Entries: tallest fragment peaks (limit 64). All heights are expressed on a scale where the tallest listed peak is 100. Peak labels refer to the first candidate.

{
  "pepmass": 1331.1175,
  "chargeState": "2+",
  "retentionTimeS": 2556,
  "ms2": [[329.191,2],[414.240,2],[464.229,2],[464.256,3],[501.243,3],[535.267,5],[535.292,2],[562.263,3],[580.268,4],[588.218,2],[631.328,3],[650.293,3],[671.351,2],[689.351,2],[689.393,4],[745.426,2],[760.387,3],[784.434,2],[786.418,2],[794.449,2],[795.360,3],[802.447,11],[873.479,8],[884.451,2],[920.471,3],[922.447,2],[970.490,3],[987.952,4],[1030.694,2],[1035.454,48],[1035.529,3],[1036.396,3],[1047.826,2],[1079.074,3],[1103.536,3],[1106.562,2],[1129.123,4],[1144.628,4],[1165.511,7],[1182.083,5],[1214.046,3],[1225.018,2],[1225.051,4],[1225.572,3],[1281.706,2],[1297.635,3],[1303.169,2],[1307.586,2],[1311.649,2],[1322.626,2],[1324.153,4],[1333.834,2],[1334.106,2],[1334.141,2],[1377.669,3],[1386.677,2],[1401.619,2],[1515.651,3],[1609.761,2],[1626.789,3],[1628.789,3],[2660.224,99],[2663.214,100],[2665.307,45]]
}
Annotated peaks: y3-CH4SO 329.19, y4 464.23, y5 535.27, y6 650.29, b6-H2O 671.35, b6 689.35, b7-H2O 784.43, b7 802.45, b8 873.48, y11 1035.45, b14 1626.79
Rank 1: LTTMELIASYC(cam)LTEPGSGSDAAAM(ox)R
Posterior probability: 90%
PTMs: carbamidomethylation on C11 and oxidation on M24 | Theoretical neutral mass: 2660.2132 Da | Error: +2.7 ppm | Matched intensity: 19% | Taxon: Caulobacter vibrioides | Residues whose order the peaks leave open: L1-L6, S9-E14, P15-S19, A22-R25

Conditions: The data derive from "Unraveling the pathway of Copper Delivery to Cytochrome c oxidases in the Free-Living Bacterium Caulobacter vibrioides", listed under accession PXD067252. The analysed material came from Caulobacter vibrioides NA1000. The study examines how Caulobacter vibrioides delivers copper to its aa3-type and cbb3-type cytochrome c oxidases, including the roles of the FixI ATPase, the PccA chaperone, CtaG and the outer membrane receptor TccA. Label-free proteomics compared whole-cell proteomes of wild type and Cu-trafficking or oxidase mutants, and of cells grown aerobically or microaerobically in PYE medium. Proteolysis was carried out with trypsin. Recorded on timsTOF Pro.